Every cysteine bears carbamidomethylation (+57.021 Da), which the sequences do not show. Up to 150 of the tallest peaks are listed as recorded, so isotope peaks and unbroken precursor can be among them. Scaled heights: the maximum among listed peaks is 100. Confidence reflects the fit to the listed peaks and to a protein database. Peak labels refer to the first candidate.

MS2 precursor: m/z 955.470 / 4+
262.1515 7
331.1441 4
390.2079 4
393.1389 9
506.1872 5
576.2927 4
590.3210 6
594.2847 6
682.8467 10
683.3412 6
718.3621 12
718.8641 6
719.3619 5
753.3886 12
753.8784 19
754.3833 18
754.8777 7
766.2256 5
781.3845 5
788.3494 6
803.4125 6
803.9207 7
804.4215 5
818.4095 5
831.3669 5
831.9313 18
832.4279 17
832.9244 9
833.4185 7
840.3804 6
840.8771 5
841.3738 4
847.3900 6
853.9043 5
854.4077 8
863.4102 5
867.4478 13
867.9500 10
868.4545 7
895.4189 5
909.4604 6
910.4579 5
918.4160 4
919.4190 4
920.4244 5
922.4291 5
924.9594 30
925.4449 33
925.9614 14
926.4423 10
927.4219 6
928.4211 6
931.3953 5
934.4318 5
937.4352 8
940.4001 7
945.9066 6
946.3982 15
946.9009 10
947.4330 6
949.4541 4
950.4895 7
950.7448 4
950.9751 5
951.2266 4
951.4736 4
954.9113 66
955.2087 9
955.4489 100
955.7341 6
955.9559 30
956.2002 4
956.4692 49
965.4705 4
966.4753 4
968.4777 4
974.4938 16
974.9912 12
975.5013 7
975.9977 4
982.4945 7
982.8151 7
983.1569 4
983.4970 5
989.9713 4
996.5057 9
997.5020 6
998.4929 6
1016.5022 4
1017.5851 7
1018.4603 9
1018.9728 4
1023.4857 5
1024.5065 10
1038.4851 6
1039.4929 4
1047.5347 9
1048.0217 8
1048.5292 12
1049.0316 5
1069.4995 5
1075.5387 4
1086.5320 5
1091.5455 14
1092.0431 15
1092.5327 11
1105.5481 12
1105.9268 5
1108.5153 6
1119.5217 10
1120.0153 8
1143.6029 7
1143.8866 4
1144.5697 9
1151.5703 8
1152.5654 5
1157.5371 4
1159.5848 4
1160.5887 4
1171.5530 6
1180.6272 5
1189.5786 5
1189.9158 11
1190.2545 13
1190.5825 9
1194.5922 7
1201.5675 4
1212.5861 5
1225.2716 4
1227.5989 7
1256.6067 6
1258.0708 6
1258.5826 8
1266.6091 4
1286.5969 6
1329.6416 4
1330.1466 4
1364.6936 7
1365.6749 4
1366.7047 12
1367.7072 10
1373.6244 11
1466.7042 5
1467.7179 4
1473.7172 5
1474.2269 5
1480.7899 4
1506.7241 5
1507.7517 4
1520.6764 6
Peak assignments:
y4 390.2079
b5 506.1872
y10 2+ 576.2927
y13 2+ 682.8467
y14 2+ 718.3621
y14 2+ 13C 718.8641
y14 2+ 13C2 719.3619
y15 2+ 753.8784
y15 2+ 13C 754.3833
y7 788.3494
y16 2+ 803.4125
y16 2+ 13C 803.9207
y16 2+ 13C2 804.4215
y17 2+ 831.9313
y17 2+ 13C 832.4279
y17 2+ 13C2 832.9244
y17 2+ 13C3 833.4185
b17-H2O 2+ 853.9043
b17-H2O 2+ 13C 854.4077
y18 2+ 867.4478
y18 2+ 13C 867.9500
y18 2+ 13C2 868.4545
y19 2+ 924.9594
b18-H2O 2+ 927.4219
precursor-H2O 4+ 950.9751
precursor-NH3 4+ 951.2266
precursor-NH3 4+ 13C 951.4736
y20 2+ 974.4938
y20 2+ 13C 974.9912
y20 2+ 13C2 975.5013
y20 2+ 13C3 975.9977
y29 3+ 982.4945
y9 1038.4851
y9 13C 1039.4929
y21 2+ 1048.0217
y21 2+ 13C 1048.5292
y21 2+ 13C2 1049.0316
y22 2+ 1091.5455
y22 2+ 13C 1092.0431
b11 1108.5153
b34 3+ 1143.8866
y10 1151.5703
y10 13C 1152.5654
b26 2+ 1256.6067
y13 1364.6936
Best candidate: FGGEDGPLTPHLSESLSFVDAGVAAGGVLIHCTHGTGR
Estimated confidence: 0.90
Also possible: none
Share of listed intensity explained: 30% | Protein's organism: Ectocarpus siliculosus | Measured neutral mass: 3817.851 Da | Order not shown by the fragments: F1-D5, G6-T9, P10-H11, L12-L16, G27-V28, I30-H31, C32-H34, G35-R38

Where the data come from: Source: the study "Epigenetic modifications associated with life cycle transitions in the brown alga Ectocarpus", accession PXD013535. The sample analysed here came from Ectocarpus siliculosus. Sample conditions: strain: Ec32; material: histones from isolated nuclei; extract: acid-extracted histones, SDS-PAGE gel band, protease digest. The proteins were cleaved with trypsin. MS instrument: Q Exactive HF-X | fragmentation: HCD.